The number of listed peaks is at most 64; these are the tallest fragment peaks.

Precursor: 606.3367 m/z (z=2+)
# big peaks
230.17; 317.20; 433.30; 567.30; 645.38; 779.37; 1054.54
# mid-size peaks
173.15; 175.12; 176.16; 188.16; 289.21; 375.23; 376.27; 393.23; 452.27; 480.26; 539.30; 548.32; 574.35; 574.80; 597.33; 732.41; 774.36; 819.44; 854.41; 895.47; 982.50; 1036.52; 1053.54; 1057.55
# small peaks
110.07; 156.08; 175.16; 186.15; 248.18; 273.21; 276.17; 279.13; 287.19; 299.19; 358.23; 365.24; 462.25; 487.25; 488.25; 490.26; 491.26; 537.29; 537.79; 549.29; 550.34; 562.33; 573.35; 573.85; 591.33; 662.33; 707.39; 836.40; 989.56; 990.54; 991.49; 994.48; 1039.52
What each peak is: 376.27 (y_1+), 433.30 (y_2+), 548.32 (y_3+), 645.38 (y_4+), 732.41 (y_5+), 895.47 (y_6+), 317.20 (b_1+), 480.26 (b_2+), 567.30 (b_3+), 779.37 (b_5+), 836.40 (b_6+), 462.25 (b_2-H2O+), 549.29 (b_3-H2O+), 289.21 (a_1+), 452.27 (a_2+), 539.30 (a_3+), 597.33 (precursor-H2O++), 230.17 (intact tag)
Peptide: [+229.1629]-SYSPDGK[+229.1629] (confidence 0.99)
Modified residues: a TMT 6/10/11-plex tag on the N-terminus and a TMT 6/10/11-plex tag on K7; Formula: C48[13C]8H88N10[15N]2O17; Theoretical neutral mass: 1210.6599 Da; Share of listed intensity explained: 58%; Bonds covered: 6 of 6; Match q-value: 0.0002; Precursor neutral mass: 1210.659 Da; Residues the ladder does not order: none

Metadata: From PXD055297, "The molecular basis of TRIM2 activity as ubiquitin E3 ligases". Species in the dataset: Homo sapiens and Mus musculus. Lysis, reduction/alkylation, SP3 trypsin digestion, TMT isobaric labelling, pooling, offline high pH reversed-phase fractionation; nanoLC C18 with DDA on Orbitrap Fusion Lumos, positive mode. Recorded for this sample: method: TMT isobaric labelling, high pH reversed-phase fractionation, nanoLC-MS/MS DDA; fraction: fraction 10. The proteins underwent trypsin digestion. Spectra were acquired by HCD fragmentation.